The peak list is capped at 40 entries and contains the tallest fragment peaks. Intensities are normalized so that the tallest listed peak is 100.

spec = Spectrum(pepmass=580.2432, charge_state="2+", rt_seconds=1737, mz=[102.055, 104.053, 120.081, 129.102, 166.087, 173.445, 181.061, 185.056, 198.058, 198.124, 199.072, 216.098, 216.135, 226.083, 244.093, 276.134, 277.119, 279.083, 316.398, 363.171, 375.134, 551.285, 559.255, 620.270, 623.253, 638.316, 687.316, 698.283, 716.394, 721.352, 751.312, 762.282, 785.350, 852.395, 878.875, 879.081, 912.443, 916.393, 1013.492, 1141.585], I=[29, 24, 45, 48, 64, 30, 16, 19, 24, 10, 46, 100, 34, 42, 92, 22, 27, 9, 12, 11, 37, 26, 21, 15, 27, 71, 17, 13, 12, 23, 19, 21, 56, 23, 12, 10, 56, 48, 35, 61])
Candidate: NEMM(+15.99)SKEQF
Posterior probability: 0.99
Next best: none found
PTMs: oxidation on M4
Molecular formula: C47H74N12O18S2
Calculated monoisotopic mass: 1158.4685 Da
Precursor mass error: +2.8 ppm
Intensity explained: 61%
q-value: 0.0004
Source protein: Nuclear factor erythroid 2-related factor 2 (NFE2L2, Q16236)
Position in protein: 482-490
Organism: Homo sapiens
Order not shown by the fragments: N1-E2, K6-Q8
Ion assignments:
216.098,a2
244.093,b2
638.316,y5
166.087,y1
785.350,y6
916.393,y7
120.081,imm. F
226.083,b2-H2O
375.134,b3
216.135,internal SK
102.055,imm. E
277.119,y2-NH3
551.285,y4
104.053,imm. M
852.395,y7-CH4SO
721.352,y6-CH4SO
276.134,y2-H2O
363.171,internal M(+15.99)SK
198.124,internal SK-H2O
279.083,internal MM(+15.99)

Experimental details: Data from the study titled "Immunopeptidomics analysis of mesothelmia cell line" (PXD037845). Sample: Homo sapiens. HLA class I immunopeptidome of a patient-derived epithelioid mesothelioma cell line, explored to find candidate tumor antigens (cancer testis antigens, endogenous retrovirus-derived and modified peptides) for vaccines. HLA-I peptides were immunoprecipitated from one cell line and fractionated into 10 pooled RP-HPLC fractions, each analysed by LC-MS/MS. Enzyme field: none; sample not digested. Data were collected on Orbitrap Fusion.